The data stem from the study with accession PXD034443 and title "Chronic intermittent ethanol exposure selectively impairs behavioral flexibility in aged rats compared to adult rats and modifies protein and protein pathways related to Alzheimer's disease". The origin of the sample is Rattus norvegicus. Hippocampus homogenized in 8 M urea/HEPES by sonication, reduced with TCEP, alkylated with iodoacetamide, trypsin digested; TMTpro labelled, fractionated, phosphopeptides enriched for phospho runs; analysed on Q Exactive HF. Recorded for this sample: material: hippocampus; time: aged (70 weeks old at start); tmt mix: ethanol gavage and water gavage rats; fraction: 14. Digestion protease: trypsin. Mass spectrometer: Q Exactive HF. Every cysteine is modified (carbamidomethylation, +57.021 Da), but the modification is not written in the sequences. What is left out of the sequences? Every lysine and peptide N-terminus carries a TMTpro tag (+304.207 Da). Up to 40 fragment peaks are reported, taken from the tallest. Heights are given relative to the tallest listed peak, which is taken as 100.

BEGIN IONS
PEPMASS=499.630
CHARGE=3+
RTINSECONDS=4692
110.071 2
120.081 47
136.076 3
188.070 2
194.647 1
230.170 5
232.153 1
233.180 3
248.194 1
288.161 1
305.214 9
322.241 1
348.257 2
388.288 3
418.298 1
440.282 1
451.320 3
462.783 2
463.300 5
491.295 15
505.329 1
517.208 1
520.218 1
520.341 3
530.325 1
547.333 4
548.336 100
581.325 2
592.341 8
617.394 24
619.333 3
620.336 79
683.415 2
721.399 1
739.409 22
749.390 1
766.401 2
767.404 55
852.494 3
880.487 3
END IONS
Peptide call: WEFIPS(-h2o)K 90%
Calculated monoisotopic mass: 1495.8684 Da | Explained intensity: 65% | Cleavages seen: 6 of 6 | Source protein: V-type proton ATPase catalytic subunit A (Atp6v1a, A0A1W2Q641) | Neutral mass: 1495.868 Da
Fragment assignments: 451.32 y1 +K; 520.34 y2 +S(-h2o); 617.39 y3 +P; 491.30 b1 +W; 620.34 b2 +E; 767.40 b3 +F; 880.49 b4 +I; 749.39 b3-H2O; 463.30 a1; 592.34 a2; 739.41 a3; 852.49 a4; 120.08 F immonium; 305.21 whole tag